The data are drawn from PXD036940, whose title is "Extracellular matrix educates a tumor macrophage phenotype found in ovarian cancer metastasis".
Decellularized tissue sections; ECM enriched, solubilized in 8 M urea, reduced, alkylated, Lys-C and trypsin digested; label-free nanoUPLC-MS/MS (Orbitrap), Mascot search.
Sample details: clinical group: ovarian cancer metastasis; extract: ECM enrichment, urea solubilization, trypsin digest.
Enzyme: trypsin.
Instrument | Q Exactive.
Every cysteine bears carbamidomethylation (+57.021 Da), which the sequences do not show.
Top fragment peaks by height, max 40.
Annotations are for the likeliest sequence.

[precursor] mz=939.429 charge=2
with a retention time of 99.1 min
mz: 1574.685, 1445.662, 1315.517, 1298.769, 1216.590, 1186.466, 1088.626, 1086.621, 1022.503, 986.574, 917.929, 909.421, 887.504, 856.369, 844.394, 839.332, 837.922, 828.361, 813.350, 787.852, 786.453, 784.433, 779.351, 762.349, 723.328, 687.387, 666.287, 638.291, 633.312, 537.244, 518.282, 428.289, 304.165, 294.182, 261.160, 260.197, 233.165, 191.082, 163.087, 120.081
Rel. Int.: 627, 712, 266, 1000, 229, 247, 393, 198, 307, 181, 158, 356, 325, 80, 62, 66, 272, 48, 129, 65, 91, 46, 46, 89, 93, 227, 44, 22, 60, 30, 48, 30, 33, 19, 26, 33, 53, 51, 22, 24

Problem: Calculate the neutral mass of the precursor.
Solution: That works out to 1876.843 Da: (m/z − 1.00728) × 2.

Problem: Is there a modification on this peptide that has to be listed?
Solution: Yes, specifically carbamylation on the N-terminus.

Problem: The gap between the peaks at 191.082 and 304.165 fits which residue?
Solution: A difference of 113.083 is observed; it matches leucine or isoleucine (L/I), residue mass 113.084.

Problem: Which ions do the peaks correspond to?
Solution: 120.081 is imm(F), 163.087 is a1, 191.082 is b1, 233.165 is internal LF-CO, 260.197 is y2, 261.160 is internal LF, 304.165 is b2, 518.282 is y4, 633.312 is y5, 723.328 is y13^2, 762.349 is y6, 787.852 is y14^2, 828.361 is a8, 844.394 is y15^2, 856.369 is b8, 909.421 is y7, 1022.503 is y8, 1216.590 is y10, 1445.662 is y13, 1574.685 is y14

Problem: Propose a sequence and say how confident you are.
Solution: (carb)-FIEGGDGHLFEDEEIK
Confidence in the match: 85%
Other candidates: another sequence or form 15%

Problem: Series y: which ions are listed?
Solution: y2, y4, y5, y6, y7, y8, y10, y13, y14 and y15.

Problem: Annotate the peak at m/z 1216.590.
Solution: m/z 1216.590 is identified as y10, representing the last 10 residues (GHLFEDEEIK), charge 1+.

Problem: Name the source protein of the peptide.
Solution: Periostin (POSTN, Q15063), residues 790 to 805.